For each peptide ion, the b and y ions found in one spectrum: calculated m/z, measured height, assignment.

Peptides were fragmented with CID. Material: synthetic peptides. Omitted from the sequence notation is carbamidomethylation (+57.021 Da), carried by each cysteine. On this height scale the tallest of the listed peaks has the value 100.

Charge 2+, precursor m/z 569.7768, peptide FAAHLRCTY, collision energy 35
* 991.478 1 y8+
* 957.472 5 b8+
* 920.441 25 y7+
* 856.425 4 b7+
* 849.404 29 y6+
* 712.345 56 y5+
* 696.394 14 b6+
* 599.261 40 y4+
* 540.293 20 b5+
* 496.243 27 y8++
* 479.240 100 b8++
* 460.724 91 y7++
* 443.159 12 y3+
* 428.716 12 b7++
* 427.209 17 b4+
* 425.205 78 y6++
* 348.701 3 b6++
* 300.134 1 y4++
* 290.150 4 b3+
* 283.129 6 y2+
* 219.113 16 b2+
* 214.108 1 b4++
* 182.081 6 y1+

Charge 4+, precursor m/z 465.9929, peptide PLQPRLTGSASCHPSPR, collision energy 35
* 1269.600 1 y12+
* 1268.642 1 b12+
* 1108.611 1 b11+
* 1055.469 1 y10+
* 1021.579 1 b10+
* 950.542 1 b9+
* 911.415 1 y8+
* 882.452 1 y16++
* 863.510 1 b8+
* 840.378 1 y7+
* 806.488 1 b7+
* 795.396 1 b15++
* 761.881 3 y14++
* 753.346 1 y6+
* 713.354 1 y13++
* 705.441 1 b6+
* 703.354 6 b13++
* 635.304 5 y12++
* 634.824 5 b12++
* 593.315 4 y5+
* 592.357 2 b5+
* 588.637 26 y16+++
* 578.762 2 y11++
* 554.809 5 b11++
* 530.600 1 b15+++
* 528.238 3 y10++
* 511.293 3 b10++
* 508.256 100 y14+++
* 501.589 1 b14+++
* 499.727 1 y9++
* 475.905 1 y13+++
* 469.238 1 b13+++
* 456.257 46 y4+
* 456.211 46 y8++
* 436.255 1 b4+
* 432.259 1 b8++
* 420.693 2 y7++
* 403.748 1 b7++
* 386.177 1 y11+++
* 377.177 1 y6++
* 359.204 3 y3+
* 353.224 1 b6++
* 352.494 1 y10+++
* 339.203 11 b3+
* 333.487 1 y9+++
* 304.477 1 y8+++
* 297.161 4 y5++
* 280.798 1 y7+++
* 272.172 2 y2+
* 228.632 8 y4++
* 211.144 12 b2+
* 198.443 1 y5+++
* 180.106 1 y3++
* 175.119 1 y1+

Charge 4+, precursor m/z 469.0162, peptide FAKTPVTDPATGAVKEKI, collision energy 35
* 1229.674 1 y12+
* 1028.541 1 b10+
* 1013.599 1 y10+
* 916.546 1 y9+
* 863.491 1 y17++
* 860.451 4 b8+
* 845.509 1 y8+
* 827.972 1 y16++
* 807.430 1 b16++
* 763.925 1 y15++
* 745.424 2 b7+
* 744.461 1 y7+
* 713.401 2 y14++
* 687.440 1 y6+
* 664.875 1 y13++
* 644.377 10 b6+
* 629.327 2 b13++
* 616.403 40 y5+
* 615.340 45 y12++
* 581.321 8 b17+++
* 565.298 16 b11++
* 564.817 18 y11++
* 552.317 5 y16+++
* 545.308 5 b5+
* 517.334 1 y4+
* 509.619 1 y15+++
* 507.303 100 y10++
* 495.608 1 b15+++
* 479.256 1 b9++
* 458.777 2 y9++
* 448.255 3 b4+
* 443.586 1 y13+++
* 430.729 19 b8++
* 423.258 2 y8++
* 410.563 12 y12+++
* 389.239 1 y3+
* 376.880 12 y11+++
* 373.216 9 b7++
* 372.734 1 y7++
* 347.208 1 b3+
* 344.224 1 y6++
* 338.538 36 y10+++
* 322.692 10 b6++
* 308.705 20 y5++
* 282.508 1 y8+++
* 273.158 6 b5++
* 260.197 1 y2+
* 259.171 3 y4++
* 248.825 1 y7+++
* 229.818 1 y6+++
* 219.113 4 b2+
* 195.123 1 y3++
* 174.108 1 b3++
* 173.116 1 y4+++
* 132.102 1 y1+